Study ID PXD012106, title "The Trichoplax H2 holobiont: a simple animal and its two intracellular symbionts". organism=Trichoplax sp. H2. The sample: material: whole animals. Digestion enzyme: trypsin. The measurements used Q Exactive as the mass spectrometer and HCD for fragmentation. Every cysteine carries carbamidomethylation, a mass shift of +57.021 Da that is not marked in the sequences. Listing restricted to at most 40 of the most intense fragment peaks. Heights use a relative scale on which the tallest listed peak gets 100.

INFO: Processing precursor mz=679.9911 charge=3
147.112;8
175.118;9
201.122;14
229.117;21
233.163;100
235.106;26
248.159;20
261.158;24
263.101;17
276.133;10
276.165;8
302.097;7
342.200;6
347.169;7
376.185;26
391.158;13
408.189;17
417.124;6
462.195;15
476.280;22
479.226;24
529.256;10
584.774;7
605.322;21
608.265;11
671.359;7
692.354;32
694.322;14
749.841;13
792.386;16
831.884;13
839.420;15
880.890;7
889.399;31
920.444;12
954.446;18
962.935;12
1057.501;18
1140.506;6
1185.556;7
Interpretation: LFDFQAMQHQIAEACTK, probability 99%
Modified residues: only the fixed ones; Formula: C89H136N24O27S2; Theoretical neutral mass: 2036.9448 Da; Error: +3.3 ppm; Matched intensity: 72%
Explained peaks:
* 147.112 = y1
* 233.163 = a2
* 235.106 = internal FD-CO
* 248.159 = y2
* 261.158 = b2
* 263.101 = internal FD
* 276.133 = internal FQ
* 347.169 = internal FQA
* 376.185 = b3
* 391.158 = y3-NH3
* 408.189 = y3
* 462.195 = y4-NH3
* 479.226 = y4
* 529.256 = y9++
* 584.774 = y10-NH3++
* 608.265 = y5
* 694.322 = y12++
* 749.841 = y13-NH3++
* 792.386 = y7
* 831.884 = y14++
* 880.890 = y15-NH3++
* 889.399 = y15++
* 920.444 = y8
* 962.935 = y16++
* 1057.501 = y9
* 1185.556 = y10